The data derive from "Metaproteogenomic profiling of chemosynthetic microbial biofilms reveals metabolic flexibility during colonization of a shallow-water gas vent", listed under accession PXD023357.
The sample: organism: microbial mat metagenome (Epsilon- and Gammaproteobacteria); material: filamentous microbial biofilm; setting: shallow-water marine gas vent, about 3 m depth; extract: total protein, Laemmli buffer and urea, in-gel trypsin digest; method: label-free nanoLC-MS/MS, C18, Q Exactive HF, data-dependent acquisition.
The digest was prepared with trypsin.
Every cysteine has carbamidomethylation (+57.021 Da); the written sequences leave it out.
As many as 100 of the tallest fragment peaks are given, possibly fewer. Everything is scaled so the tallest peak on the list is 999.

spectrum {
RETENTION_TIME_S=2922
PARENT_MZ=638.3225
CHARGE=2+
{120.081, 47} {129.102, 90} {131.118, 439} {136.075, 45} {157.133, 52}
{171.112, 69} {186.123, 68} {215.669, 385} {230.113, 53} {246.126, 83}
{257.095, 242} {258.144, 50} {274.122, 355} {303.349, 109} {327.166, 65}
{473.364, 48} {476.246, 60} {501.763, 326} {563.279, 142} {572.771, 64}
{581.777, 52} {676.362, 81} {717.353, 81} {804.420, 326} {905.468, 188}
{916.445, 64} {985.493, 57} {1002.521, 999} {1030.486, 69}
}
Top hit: ICPTGALSSNQK
Probability correct: 0.99
Mods: only the fixed ones | Chemical formula: C52H90N16O19S | Calculated mass: 1274.6289 Da | Error: +1.2 ppm | Share of listed intensity explained: 64% | Cleavages seen: 7 of 11 | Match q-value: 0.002 | Residues the ladder does not order: G5-A6, S9-K12
What each peak is: 129.102 is y1-H2O, 230.113 is internal TGA, 246.126 is a2, 258.144 is y2-NH3, 274.122 is b2, 327.166 is internal PTGA, 476.246 is y4, 501.763 is y10^2+, 563.279 is y5, 572.771 is y11-H2O^2+, 581.777 is y11^2+, 676.362 is y6, 804.420 is y8, 905.468 is y9, 985.493 is y10-NH3, 1002.521 is y10